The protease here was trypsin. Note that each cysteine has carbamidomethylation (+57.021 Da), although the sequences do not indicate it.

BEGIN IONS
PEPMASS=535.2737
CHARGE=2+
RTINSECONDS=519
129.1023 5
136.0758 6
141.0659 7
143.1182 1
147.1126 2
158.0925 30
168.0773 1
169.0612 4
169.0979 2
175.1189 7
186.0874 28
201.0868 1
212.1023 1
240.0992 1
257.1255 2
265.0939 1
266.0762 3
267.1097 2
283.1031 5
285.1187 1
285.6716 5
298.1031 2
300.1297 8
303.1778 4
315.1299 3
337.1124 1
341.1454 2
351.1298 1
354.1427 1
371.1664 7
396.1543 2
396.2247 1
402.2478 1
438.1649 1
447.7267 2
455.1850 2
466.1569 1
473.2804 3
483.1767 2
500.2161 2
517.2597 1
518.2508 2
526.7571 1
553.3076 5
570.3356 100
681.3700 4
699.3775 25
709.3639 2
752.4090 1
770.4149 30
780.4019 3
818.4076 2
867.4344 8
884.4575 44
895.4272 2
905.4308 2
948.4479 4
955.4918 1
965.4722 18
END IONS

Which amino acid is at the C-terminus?
That is arginine (R).

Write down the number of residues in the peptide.
It has 10 residues.

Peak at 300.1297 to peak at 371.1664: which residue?
The distance between the peaks is 71.0367, which fits the residue mass of alanine (A), 71.0371.

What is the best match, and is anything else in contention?
NANAEPAVQR
Confidence: almost certain

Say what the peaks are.
a2	158.0925
b2-H2O	168.0773
b2-NH3	169.0612
PA internal	169.0979
y1	175.1189
b2	186.0874
AE internal	201.0868
ANA internal	257.1255
b3-NH3	283.1031
y5(2+)	285.6716
b3	300.1297
y2	303.1778
NAE internal	315.1299
b4-NH3	354.1427
b4	371.1664
PAVQ internal	396.2247
y3	402.2478
y4	473.2804
prec-NH3(2+)	526.7571
y5-NH3	553.3076
y5	570.3356
y6-H2O	681.3700
y6	699.3775
y7-H2O	752.4090
y7	770.4149
y8-NH3	867.4344
y8	884.4575
b9	895.4272
y9	955.4918

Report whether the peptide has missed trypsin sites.
Missed cleavages: none.